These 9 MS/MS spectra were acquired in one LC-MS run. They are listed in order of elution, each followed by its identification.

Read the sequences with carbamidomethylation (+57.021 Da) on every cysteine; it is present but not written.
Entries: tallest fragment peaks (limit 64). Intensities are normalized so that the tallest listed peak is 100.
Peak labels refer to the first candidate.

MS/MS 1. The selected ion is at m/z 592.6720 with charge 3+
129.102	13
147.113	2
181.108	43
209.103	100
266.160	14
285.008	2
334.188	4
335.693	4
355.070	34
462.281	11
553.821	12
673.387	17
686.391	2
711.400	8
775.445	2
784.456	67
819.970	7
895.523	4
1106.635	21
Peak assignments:
129.102	y1-H2O+
147.113	y1+
181.108	a2+
209.103	b2+
266.160	int HK
334.188	int PVH
335.693	b6++
462.281	int PVHK
553.821	y10++
673.387	y6+
686.391	y12++
775.445	y14-H2O++
784.456	y14++
819.970	y15++
1106.635	y10+
Sequence: HAPVHKPAHKPAETKK
Est. probability: 90%
Protein match: Tryptophan 2-monooxygenase (PP_4983, Q88D45)
Observed mass: 1774.994 Da

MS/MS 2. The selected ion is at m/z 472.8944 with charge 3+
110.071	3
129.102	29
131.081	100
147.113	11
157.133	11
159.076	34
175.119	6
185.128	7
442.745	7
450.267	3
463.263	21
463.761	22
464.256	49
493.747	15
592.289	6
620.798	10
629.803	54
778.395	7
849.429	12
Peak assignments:
110.071	immonium H
129.102	y1-H2O+
131.081	a2+
147.113	y1+
159.076	b2+
493.747	y10++
592.289	y6+
620.798	y13-H2O++
629.803	y13++
778.395	y8+
849.429	y9+
Sequence: SAGSQHASVSGETAK
Est. probability: 90%
Protein match: ATP-dependent zinc metalloprotease FtsH (ftsH, Q88DV1)
Observed mass: 1415.661 Da

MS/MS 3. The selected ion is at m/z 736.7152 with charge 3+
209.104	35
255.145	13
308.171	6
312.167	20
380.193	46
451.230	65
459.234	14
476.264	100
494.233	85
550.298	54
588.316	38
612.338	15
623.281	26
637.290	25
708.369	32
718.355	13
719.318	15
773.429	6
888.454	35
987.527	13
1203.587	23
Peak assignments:
308.171	b5++
588.316	y5+
718.355	b12++
773.429	y7+
888.454	y8+
987.527	y9+
1203.587	y11+
Sequence: KTKEQYVQSEVDGKPTGWK
Est. probability: 90%
Protein match: DNA topoisomerase 1 (topA, Q88KZ9)
Observed mass: 2207.124 Da

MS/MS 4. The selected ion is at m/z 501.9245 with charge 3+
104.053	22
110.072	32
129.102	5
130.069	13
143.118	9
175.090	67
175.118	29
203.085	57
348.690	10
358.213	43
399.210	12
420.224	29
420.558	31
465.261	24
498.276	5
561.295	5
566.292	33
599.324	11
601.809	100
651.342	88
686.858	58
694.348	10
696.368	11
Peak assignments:
104.053	immonium M
175.090	a2+
175.118	y1+
203.085	b2+
358.213	y6++
465.261	y8++
566.292	y10++
601.809	y11++
651.342	y12++
686.858	y13++
Sequence: MAVASDVDAAELRR
Est. probability: 99%
Protein match: Pyrroline-5-carboxylate reductase (proI, Q88CT5)
Observed mass: 1502.752 Da

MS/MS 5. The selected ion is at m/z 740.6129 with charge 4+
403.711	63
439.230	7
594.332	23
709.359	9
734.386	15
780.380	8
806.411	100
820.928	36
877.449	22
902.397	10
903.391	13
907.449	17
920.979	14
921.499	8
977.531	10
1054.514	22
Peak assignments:
403.711	y7++
439.230	y8++
594.332	y5+
709.359	y6+
780.380	y15++
806.411	y7+
877.449	y8+
907.449	b8+
1054.514	b9+
Sequence: ILHEDLDAFMSKPQSNAGQAPDGYAKR
Est. probability: 90%
Protein match: Dihydrolipoamide acetyltransferase component of pyruvate dehydrogenase complex (bkdB, Q88EQ0)
Observed mass: 2958.422 Da

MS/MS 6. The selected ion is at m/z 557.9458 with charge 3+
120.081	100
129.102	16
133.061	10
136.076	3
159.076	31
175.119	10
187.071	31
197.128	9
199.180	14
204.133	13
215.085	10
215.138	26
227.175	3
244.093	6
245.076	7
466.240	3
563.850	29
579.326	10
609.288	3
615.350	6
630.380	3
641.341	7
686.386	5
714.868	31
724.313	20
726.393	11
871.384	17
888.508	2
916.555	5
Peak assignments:
120.081	immonium F
136.076	immonium Y
175.119	y1+
244.093	b2+
466.240	y3+
579.326	y4+
641.341	y10++
714.868	y11++
726.393	y5+
Sequence: DQFGRENVFLQYR
Est. probability: 99%
Protein match: DNA polymerase III subunit alpha (dnaEA, Q88MG5)
Observed mass: 1670.816 Da

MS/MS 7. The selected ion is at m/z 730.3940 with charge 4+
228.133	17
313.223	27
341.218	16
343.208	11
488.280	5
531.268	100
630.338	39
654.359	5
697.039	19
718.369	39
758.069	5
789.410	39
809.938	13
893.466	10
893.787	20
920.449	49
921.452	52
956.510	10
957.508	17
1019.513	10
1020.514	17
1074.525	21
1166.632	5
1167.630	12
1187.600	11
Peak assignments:
228.133	b3+
313.223	a4+
341.218	b4+
343.208	y3+
531.268	y5+
630.338	y6+
697.039	b19+++
809.938	b15++
1074.525	y10+
1187.600	y11+
Sequence: LGGIIIHSLHPDDLHLLDEVTVGMPAR
Est. probability: 90%
Protein match: Synthetase (PP_1111, Q88NU3)
Observed mass: 2917.547 Da
Likely also present: ATKLEQVADPLVMATEAELR (3+, m/z 729.05): y4+ 488.280, y6+ 718.369, y7+ 789.410, y8+ 920.449, y9+ 1019.513, b11+ 1166.632

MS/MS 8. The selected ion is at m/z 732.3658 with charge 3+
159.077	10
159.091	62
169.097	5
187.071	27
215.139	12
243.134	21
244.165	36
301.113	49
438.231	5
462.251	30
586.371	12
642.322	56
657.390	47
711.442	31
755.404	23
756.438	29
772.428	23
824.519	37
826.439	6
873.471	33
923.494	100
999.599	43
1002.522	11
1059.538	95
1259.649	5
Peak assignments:
159.091	immonium W
215.139	a2+
243.134	b2+
438.231	y3+
462.251	y8++
642.322	y5+
755.404	y6+
826.439	y7+
923.494	y8+
Sequence: LEWSVLDWNEPAIGFYQK
Est. probability: 90%
Protein match: Acetyltransferase, GNAT family (PP_3406, Q88HF3)
Observed mass: 2194.076 Da

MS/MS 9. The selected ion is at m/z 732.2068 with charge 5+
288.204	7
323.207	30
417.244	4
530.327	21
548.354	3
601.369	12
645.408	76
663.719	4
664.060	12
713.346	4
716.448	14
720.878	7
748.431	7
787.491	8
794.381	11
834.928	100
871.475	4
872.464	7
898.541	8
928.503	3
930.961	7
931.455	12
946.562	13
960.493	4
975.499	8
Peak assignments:
288.204	y2+
323.207	y5++
548.354	y4+
645.408	y5+
663.719	y19+++
716.448	y6+
720.878	b14++
787.491	y7+
834.928	b16++
946.562	y18++
960.493	b19++
Sequence: AGIFRPGKPALCGDLDPPGPLLDKAAELAAPLFLR
Est. probability: 90%
Protein match: Dihydrofolate synthase/folylpolyglutamate synthase (folC, Q88LD8)
Observed mass: 3655.998 Da

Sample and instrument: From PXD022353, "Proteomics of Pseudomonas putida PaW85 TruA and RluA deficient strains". This sample is of Pseudomonas putida KT2440 origin. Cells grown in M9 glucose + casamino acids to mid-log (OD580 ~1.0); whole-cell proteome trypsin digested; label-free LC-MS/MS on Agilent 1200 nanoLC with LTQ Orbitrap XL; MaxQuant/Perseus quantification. Sample conditions: strain: PaW85 (KT2440 isogenic); material: whole cells; genotype: wild type; medium: M9 glucose + casamino acids; time: mid-log phase. The digestion used trypsin. Acquisition instrument: LTQ Orbitrap XL.